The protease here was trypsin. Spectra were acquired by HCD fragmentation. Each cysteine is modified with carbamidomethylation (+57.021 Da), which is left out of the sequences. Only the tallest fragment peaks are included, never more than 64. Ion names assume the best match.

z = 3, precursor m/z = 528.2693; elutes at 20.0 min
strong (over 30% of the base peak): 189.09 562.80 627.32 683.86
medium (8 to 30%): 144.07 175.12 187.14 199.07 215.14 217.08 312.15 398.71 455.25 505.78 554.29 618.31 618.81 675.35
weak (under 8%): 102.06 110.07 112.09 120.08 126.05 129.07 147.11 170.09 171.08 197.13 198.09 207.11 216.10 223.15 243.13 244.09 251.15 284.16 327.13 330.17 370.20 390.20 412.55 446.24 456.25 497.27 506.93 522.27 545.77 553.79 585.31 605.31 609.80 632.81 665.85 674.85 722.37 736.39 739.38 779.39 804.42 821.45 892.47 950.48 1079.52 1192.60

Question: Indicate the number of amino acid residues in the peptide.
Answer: It has 14 residues.

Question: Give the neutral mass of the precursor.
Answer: (m/z − 1.00728) × 3 = 1581.786 Da.

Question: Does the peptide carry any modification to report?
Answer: Negative.

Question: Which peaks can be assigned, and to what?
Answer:
175.12 → y(1)
446.24 → y(4)
370.20 → y(6)(2+)
398.71 → y(7)(2+)
455.25 → y(8)(2+)
505.78 → y(9)(2+)
562.80 → y(10)(2+)
627.32 → y(11)(2+)
683.86 → y(12)(2+)
456.25 → y(12)(3+)
217.08 → b(2)
330.17 → b(3)
585.31 → y(5)-17
722.37 → y(6)-17
779.39 → y(7)-17
390.20 → y(7)-17(2+)
892.47 → y(8)-17
497.27 → y(9)-17(2+)
553.79 → y(10)-18(2+)
554.29 → y(10)-17(2+)
618.31 → y(11)-18(2+)
618.81 → y(11)-17(2+)
674.85 → y(12)-18(2+)
675.35 → y(12)-17(2+)
199.07 → b(2)-18
312.15 → b(3)-18
189.09 → a(2)
522.27 → prec-18(3+)
187.14 → internal-TL-28
197.13 → internal-TL-18
198.09 → internal-NT-18
215.14 → internal-TL
216.10 → internal-NT
243.13 → internal-LE
244.09 → internal-EN
102.06 → Imm-E
110.07 → Imm-H
112.09 → Imm-R-17

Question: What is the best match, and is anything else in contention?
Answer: DTLENTIGHRAAER
How sure: 0.99